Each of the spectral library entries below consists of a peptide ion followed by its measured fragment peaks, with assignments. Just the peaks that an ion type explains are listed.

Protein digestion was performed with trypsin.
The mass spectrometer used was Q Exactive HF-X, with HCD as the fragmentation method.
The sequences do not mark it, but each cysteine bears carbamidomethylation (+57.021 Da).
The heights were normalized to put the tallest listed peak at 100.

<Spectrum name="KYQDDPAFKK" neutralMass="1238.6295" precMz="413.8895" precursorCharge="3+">
<mass>120.083 129.104 130.088 136.078 147.115 257.202 275.213 295.690 422.280 493.319 590.372 633.265</mass>
<intensity>8 100 7 18 21 6 9 54 17 22 17 12</intensity>
<ion>"F immonium" "y1-H2O" "y1-NH3" "Y immonium" "y1" "y2-H2O" "y2" "y5(2+)" "y3" "y4" "y5" "b5-NH3"</ion>
</Spectrum>
Chance of being right: 0.99

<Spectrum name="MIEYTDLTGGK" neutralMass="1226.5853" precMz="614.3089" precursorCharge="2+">
<mass>102.057 104.055 129.104 130.088 136.078 147.115 186.126 197.131 204.137 215.142 217.140 243.138 245.135 261.160 362.208 374.181 475.296 590.323 691.373 854.437 965.470 983.481 1096.568</mass>
<intensity>3 14 60 6 5 10 5 3 18 4 100 4 22 9 13 7 7 8 12 19 7 35 5</intensity>
<ion>"E immonium" "M immonium" "y1-H2O" "y1-NH3" "Y immonium" "y1" "y2-H2O" "internal-LT-H2O" "y2" "internal-LT" "a2" "internal-IE" "b2" "y3" "y4" "b3" "y5" "y6" "y7" "y8" "y9-H2O" "y9" "y10"</ion>
</Spectrum>
Chance of being right: 0.99